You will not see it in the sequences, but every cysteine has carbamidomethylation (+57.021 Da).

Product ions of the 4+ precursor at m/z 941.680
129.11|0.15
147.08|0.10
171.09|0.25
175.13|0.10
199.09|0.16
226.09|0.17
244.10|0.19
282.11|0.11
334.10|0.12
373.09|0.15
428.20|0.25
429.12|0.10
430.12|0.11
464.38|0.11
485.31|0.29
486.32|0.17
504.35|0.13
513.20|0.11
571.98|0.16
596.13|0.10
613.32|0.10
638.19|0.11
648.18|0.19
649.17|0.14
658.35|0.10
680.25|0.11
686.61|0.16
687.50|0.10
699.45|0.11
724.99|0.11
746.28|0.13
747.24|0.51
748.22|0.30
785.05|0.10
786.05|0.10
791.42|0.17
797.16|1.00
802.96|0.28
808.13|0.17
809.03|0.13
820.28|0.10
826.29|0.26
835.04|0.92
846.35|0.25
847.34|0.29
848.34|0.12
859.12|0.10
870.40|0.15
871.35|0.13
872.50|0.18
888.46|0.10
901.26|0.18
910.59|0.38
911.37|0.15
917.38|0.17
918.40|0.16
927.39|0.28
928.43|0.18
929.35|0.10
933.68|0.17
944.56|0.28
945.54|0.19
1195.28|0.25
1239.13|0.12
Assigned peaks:
mz,ion
147.08,y1
428.20,y4
485.31,y5
613.32,y6
870.40,y8
927.39,y9
464.38,y9++
872.50,y18++
944.56,y20++
797.16,y26+++
244.10,b2
430.12,b4
648.18,b6
747.24,b7
846.35,b8
917.38,b9
226.09,b2-H2O
748.22,b7 iso1
928.43,y9 iso1
Likeliest peptide: DKADFAVVAGDEASPTTGGSSGENEGTAGSAGPCKGPPSK 0.90
Mods: only the fixed ones | Bond coverage: 15 of 39 | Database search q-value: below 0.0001 | Source protein: DNA ligase 3 (Lig3, P97386) | Residues: 839-878 | Organism: Mus musculus | Observed mass: 3762.691 Da

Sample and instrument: The sample material stems from Mus musculus. Recorded for this sample: material: foetal testis; time: embryonic day 16.5; genotype: Spocd1 HA-tagged (Spocd1HA/+); treatment: benzonase; extract: anti-HA immunoprecipitation. Protein digestion was performed with trypsin. The instrument was Orbitrap Fusion Lumos, and the fragmentation method was HCD. MS2 resolution: low (0.5 m/z tolerance).